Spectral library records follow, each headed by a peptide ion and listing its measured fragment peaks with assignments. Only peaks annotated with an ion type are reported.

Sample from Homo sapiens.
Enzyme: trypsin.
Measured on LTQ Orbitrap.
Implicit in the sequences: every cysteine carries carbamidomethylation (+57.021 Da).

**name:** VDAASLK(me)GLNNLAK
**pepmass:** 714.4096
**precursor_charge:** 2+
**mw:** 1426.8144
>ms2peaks
215.101, 123 b2
218.150, 103 y2
426.197, 51 b5-H2O
540.791, 46 b11-NH3++
549.293, 43 b11++
559.312, 34 y5
571.841, 39 y11++
607.359, 265 y12++
664.877, 38 y13++
699.414, 52 b7
729.407, 173 y7
854.486, 55 y8-NH3
869.500, 98 b9
871.522, 230 y8
983.547, 514 b10
1071.630, 220 y10
1080.559, 129 b11-NH3
1097.579, 999 b11
1210.672, 74 b12
Confidence: fairly confident, 85%